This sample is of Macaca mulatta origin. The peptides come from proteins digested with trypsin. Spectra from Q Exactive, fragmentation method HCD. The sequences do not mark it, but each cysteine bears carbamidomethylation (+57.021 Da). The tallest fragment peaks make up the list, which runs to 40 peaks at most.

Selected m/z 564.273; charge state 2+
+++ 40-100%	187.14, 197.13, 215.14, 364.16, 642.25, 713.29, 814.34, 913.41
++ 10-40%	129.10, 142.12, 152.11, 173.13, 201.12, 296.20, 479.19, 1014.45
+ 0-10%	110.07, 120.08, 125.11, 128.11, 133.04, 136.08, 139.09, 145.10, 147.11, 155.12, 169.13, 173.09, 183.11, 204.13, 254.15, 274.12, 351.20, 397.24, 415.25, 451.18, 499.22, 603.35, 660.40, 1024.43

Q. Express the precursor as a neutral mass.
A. First m/z − 1.00728, then × 2: 1126.531 Da.

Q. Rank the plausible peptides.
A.
  LTVTAYDCGK 99%

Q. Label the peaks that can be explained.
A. 814.34: y7 | 187.14: a2 | 913.41: y8 | 713.29: y6 | 215.14: b2 | 197.13: b2-H2O | 364.16: y3 | 642.25: y5 | 173.13: internal-TV-CO | 201.12: internal-TV | 296.20: b3-H2O | 479.19: y4 | 1014.45: y9 | 129.10: y1-H2O | 136.08: imm Y | 204.13: y2 | 147.11: y1 | 183.11: internal-TV-H2O | 173.09: internal-TA | 451.18: internal-TAYD | 133.04: imm C(cam) | 145.10: internal-TA-CO | 397.24: b4-H2O | 415.25: b4

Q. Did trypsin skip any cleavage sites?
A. None present.

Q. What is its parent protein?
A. Beta-catenin-interacting protein 1 (CLSTN1, F7HLC1), residues 312 to 321; number of other genes with the same peptide: 1.

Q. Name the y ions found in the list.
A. y1, y2, y3, y4, y5, y6, y7, y8 and y9.